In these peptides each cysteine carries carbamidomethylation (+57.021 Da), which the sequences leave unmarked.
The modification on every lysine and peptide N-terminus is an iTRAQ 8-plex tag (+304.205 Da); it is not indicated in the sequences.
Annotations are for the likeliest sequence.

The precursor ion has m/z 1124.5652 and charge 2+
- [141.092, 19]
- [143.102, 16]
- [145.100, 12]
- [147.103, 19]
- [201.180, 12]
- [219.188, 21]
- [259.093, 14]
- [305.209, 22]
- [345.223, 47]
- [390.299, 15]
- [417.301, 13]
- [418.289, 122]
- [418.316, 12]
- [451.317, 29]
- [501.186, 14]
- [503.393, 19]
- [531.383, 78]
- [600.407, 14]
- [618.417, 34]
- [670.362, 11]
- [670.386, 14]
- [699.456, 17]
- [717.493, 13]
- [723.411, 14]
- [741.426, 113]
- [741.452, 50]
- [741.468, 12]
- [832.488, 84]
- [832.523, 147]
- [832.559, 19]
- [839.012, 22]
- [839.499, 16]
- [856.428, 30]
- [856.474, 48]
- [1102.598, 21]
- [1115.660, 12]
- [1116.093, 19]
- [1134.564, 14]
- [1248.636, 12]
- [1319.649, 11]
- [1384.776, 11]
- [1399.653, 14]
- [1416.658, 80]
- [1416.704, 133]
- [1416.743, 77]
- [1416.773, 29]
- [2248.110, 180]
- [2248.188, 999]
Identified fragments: y3 +GIR = 345.223; y6 +PVE = 670.386; y7 +A = 741.426; y10 +YDD = 1134.564; y12 +AN = 1319.649; y13 +P = 1416.658; b1 +L = 418.289; b2 +L = 531.383; b3 +S = 618.417; b4 +V = 717.493; b5 +D = 832.523; y7-H2O = 723.411; y13-NH3 = 1399.653; b3-H2O = 600.407; a1 = 390.299; a2 = 503.393; parent-NH3²⁺ = 1116.093; parent = 2248.188
Candidate: LLSVDPANYDDAPVEGIR
Conf.: very strong
Alternatives: none in contention
Modified residues: only the fixed ones; Molecular formula: C92[13C]7H158N25[15N]O33; Monoisotopic mass: 2247.1690 Da; Intensity explained: 64%; Neutral mass: 2247.116 Da

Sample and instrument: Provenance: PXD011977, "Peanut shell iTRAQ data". The sample under study is from Arachis hypogaea. The sample: run type: fraction series; material: shell; extract: high-pH reversed-phase peptide fraction; itraq channels: mixed treatment conditions. The proteins were cleaved with trypsin. Mass spectrometer used: TripleTOF 5600.